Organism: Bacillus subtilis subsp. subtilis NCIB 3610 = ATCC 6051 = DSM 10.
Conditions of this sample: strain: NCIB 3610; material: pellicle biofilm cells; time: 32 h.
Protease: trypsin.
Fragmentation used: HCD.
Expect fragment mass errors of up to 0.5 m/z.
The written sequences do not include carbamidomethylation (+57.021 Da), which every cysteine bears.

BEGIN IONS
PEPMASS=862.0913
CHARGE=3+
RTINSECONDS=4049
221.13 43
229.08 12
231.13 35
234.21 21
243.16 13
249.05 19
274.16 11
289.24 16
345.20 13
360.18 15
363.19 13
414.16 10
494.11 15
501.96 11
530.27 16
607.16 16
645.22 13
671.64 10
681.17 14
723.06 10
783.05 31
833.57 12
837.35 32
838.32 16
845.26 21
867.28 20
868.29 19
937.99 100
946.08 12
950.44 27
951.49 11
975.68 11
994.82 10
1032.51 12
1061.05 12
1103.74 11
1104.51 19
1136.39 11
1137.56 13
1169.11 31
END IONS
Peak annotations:
ion	m/z
y2	234.21
y3	363.19
y4	494.11
y5	607.16
y7	837.35
y8	950.44
y9	1136.39
y17++	975.68
y18++	1032.51
y20++	1104.51
b2	249.05
b13++	681.17
y3-H2O	345.20
b2-H2O	231.13
b3-H2O	360.18
a2	221.13
y7 isotope	838.32
y8 isotope	951.49
Match: FTESGLEGVKAELSWLDDLMESK
Confidence in the match: 99%
Error: +4.1 ppm
Matched intensity: 45%
Cleavages seen: 12 of 22
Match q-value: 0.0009
Protein's organism: Bacillus subtilis
Order taken from the database: F1-T2, S4-G5, E7-L13, S22-K23